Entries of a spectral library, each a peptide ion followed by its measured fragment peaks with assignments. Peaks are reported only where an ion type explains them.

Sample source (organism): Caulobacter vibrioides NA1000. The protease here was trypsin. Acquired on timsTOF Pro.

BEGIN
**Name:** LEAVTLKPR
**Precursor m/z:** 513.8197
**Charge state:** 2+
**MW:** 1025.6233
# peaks
243.132|5 b2
272.167|8 y2
300.156|5 internal EAV
307.703|5 y5^2+
314.168|8 b3
383.242|6 y3-NH3
392.752|16 y7^2+
400.264|10 y3
448.272|13 y8-H2O^2+
614.398|71 y5
696.441|7 y6-NH3
713.467|40 y6
767.467|4 y7-NH3
784.502|100 y7
852.524|5 b8
896.510|1 y8-NH3
913.552|5 y8
1026.624|46 precursor
END
Confidence: almost certain

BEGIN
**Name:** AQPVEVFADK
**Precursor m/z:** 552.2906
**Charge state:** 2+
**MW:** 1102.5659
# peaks
262.136|2 y2
326.173|5 internal PVE
334.140|4 internal FAD
425.240|5 internal PVEV
480.247|7 y4
572.308|3 internal PVEVF
579.316|5 y5
643.343|4 internal PVEVFA
708.356|15 y6
807.427|8 y7
887.460|1 y8-NH3
904.478|100 y8
END
Confidence: almost certain

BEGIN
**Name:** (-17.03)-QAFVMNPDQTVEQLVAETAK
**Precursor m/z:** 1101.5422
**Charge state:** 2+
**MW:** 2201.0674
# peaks
218.150|5 y2
319.203|4 y3
429.213|76 b4
431.217|19 y4-NH3
448.244|5 y4
519.278|23 y5
560.252|100 b5
646.310|14 a6
674.310|14 b6
764.905|8 y14^2+
821.906|7 y15^2+
859.497|16 y8
887.448|9 y16^2+
927.976|7 y17-H2O^2+
988.539|19 y9
1097.451|6 b10-H2O
1316.707|6 y12
1511.763|5 y14-NH3
1528.803|2 y14
END
Confidence: almost certain

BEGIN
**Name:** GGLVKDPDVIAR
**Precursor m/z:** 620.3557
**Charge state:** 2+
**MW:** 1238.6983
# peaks
200.142|2 a3
228.134|1 b3
299.210|1 a4
325.189|1 b7-H2O^2+
327.197|2 b4
343.198|2 internal VKD
437.282|1 b5-H2O
455.298|1 b5
458.310|3 y4
506.791|4 y9^2+
542.326|1 a6
552.324|3 b6-H2O
570.323|15 b6
573.337|1 y5
670.386|24 y6
785.419|11 y7
913.516|5 y8
1239.709|100 precursor
END
Confidence: almost certain